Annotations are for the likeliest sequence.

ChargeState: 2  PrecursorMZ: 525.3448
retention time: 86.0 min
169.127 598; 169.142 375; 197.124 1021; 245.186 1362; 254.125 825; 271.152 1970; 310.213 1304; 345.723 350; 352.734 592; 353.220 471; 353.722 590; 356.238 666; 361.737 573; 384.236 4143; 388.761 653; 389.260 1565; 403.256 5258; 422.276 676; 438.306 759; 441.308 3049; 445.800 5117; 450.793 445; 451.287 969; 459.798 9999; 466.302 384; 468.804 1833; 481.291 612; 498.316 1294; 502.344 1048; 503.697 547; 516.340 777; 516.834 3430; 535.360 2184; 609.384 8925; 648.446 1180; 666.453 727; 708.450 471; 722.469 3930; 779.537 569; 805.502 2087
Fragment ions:
ion	m/z
y(2)	245.186
y(4)	441.308
y(6)	666.453
y(7)	779.537
b(2)	271.152
b(3)	384.236
b(4)	481.291
b(5)	609.384
b(6)^2+	353.722
b(7)	805.502
b(7)^2+	403.256
b(8)^2+	459.798
b(2)-17	254.125
b(8)-18^2+	450.793
b(8)-17^2+	451.287
a(3)	356.238
prec-18^2+	516.340
prec-17^2+	516.834
int(PVL)	310.213
int(PKPV)	422.276
int(KPVL)	438.306
int(PKPVL)	535.360
Peptide call: NRLPKPVLL
How sure: near certain, 99%
Competing matches: none
Bonds covered: 7 of 8
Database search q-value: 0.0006
Protein match: MMS19 nucleotide excision repair protein homolog (MMS19, Q96T76)
Position in protein: 900-908
Neutral mass: 1048.675 Da
Order taken from the database: N1-R2

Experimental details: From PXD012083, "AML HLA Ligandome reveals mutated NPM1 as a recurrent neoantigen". Origin (species): Homo sapiens. Sample details: material: peripheral blood mononuclear cells; clinical group: acute myeloid leukemia; extract: HLA-bound peptides (immunoprecipitation). Prep note: protease digestion skipped. The fragmentation method was CID.